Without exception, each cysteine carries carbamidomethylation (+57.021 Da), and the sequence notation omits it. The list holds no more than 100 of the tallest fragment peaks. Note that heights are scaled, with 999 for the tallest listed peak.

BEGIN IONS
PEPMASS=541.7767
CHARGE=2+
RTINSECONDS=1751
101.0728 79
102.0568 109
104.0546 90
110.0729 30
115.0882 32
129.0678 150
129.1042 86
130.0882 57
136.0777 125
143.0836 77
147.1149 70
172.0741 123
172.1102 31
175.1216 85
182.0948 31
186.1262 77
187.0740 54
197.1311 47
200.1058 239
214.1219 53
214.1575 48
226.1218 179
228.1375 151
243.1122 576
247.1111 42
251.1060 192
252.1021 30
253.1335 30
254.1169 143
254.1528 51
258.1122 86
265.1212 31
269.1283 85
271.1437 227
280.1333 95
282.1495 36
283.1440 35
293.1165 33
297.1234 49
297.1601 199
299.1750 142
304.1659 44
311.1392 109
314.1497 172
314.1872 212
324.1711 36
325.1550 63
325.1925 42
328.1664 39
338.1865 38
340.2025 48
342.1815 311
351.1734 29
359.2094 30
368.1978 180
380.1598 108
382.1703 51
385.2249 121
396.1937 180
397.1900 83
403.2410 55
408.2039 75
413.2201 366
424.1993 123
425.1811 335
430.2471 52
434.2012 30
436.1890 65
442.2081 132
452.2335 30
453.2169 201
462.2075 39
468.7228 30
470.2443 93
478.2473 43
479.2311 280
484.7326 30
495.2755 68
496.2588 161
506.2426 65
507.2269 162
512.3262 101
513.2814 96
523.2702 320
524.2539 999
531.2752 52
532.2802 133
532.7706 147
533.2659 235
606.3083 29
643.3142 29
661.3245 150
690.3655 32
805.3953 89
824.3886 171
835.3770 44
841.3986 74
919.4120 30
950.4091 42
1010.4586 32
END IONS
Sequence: QLMDRYEK (leaning, 70%)
Measured neutral mass: 1081.539 Da
Fragment annotation: 101.07 [a1], 104.05 [immonium M], 130.09 [y1-17], 136.08 [immonium Y], 147.11 [y1], 214.16 [a2], 314.15 [b5-17(2+)], 468.72 [b7(2+)], 532.77 [prec-18(2+)], 533.27 [prec-17(2+)], 841.40 [y6], 919.41 [b7-17]

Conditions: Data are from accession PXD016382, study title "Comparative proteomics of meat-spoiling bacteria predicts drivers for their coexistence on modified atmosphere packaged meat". Experimental condition: material: bacterial cells; medium: meat simulation medium; time: exponential growth phase. The digestion used trypsin. Acquisition: HCD on Q Exactive HF-X.